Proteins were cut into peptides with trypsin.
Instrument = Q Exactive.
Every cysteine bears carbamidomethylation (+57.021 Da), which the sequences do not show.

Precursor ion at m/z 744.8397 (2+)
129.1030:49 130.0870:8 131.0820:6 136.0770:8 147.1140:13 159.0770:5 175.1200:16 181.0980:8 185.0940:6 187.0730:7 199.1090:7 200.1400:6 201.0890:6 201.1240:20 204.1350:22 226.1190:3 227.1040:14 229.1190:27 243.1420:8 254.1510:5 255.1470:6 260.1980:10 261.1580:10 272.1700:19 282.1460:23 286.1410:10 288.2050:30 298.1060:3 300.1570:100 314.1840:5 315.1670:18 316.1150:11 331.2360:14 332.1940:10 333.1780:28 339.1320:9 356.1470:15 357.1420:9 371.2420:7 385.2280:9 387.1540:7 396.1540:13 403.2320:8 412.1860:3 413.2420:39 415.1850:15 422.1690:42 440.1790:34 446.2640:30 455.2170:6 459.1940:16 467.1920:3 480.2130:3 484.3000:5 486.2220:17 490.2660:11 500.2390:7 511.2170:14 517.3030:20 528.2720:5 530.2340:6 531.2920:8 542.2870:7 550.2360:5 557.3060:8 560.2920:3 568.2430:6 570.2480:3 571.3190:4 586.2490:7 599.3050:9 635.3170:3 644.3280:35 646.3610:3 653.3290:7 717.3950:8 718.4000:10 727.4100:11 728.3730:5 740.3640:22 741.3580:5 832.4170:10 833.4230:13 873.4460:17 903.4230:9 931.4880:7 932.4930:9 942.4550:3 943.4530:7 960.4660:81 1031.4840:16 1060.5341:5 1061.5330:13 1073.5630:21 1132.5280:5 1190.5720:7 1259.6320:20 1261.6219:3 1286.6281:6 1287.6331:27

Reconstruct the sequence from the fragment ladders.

The precursor has m/z 744.8397 and charge 2+, which gives a neutral mass of 1487.665 Da.

From a start of water plus a proton (19.018), the y ions read from the C-terminal end:
y1 147.1140: +128.0962 = K
y2 261.1580: +114.0440 = N
y3 332.1940: +71.0360 = A
y4 403.2320: +71.0380 = A
y5 490.2660: +87.0340 = S
y6 653.3290: +163.0630 = Y
y7 740.3640: +87.0350 = S
y8 903.4230: +163.0590 = Y
y? 1031.4840: +128.0610 = a gap that may be Q, or A + G (this step gives no order)
y? 1132.5280: +101.0440 = T
Beyond the last y ion, up to the whole peptide (MH+): 356.14 = a stretch of undetermined residues

b fragments, read from the N-terminus, starting with one proton (1.007):
b? 357.1420: +356.1347 = a stretch of undetermined residues
b? 586.2490: +229.1070 = a gap that may be Q + T (this step gives no order)

Together the steps give <gap 356.1347>T<gap 128.0610>YSYSAANK, with each open stretch written as its mass.

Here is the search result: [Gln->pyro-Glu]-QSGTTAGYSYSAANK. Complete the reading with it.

356.1347 Da is [Gln->pyro-Glu]-QSGT, whose residues add up to 356.133.
128.0610 Da is AG, whose residues add up to 128.059.
Whole peptide: calculated 1487.653 Da, measured 1487.665.

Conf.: 99%
Peaks accounted for: 129.1030 y1-H2O, 130.0870 y1-NH3, 136.0770 Y immonium, 147.1140 y1, 261.1580 y2, 314.1840 y3-H2O, 315.1670 y3-NH3, 332.1940 y3, 339.1320 b4-H2O, 357.1420 b4, 403.2320 y4, 440.1790 b5-H2O, 490.2660 y5, 511.2170 b6-H2O, 568.2430 b7-H2O, 586.2490 b7, 635.3170 y6-H2O, 653.3290 y6, 740.3640 y7, 903.4230 y8, 1031.4840 y10, 1132.5280 y11